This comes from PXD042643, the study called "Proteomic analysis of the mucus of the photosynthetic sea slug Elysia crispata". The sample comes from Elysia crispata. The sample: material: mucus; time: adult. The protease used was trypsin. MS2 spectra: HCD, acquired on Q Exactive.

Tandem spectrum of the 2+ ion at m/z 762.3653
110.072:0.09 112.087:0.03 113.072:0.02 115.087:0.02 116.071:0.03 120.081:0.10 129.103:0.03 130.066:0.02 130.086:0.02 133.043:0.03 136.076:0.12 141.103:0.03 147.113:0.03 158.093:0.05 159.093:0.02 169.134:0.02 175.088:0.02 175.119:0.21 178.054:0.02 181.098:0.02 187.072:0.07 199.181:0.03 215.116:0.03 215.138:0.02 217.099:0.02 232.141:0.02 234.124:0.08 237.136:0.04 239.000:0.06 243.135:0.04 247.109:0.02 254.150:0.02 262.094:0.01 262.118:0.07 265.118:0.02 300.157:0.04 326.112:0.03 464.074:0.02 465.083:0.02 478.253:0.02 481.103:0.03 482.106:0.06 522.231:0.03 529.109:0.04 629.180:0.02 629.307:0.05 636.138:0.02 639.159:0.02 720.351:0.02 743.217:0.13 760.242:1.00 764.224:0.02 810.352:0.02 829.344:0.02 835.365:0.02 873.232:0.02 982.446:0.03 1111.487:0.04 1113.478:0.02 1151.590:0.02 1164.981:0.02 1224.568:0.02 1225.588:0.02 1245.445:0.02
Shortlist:
- EGLLEFDNQETTK [90%]
Mods: none
Molecular formula: C65H102N16O26
Precursor mass error: +0.6 ppm
Share of listed intensity explained: 13%
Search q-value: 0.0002
Taxon: Elysia crispata
Observed mass: 1522.716 Da
Order not fixed by the main ion series: E1-G2, N8-Q9, E10-T12
Marked peaks:
120.081 → immonium F
129.103 → y1-H2O
130.086 → y1-NH3
147.113 → y1
187.072 → b2
300.157 → b3
478.253 → y4
720.351 → y6
835.365 → y7
982.446 → y8
1111.487 → y9
1224.568 → y10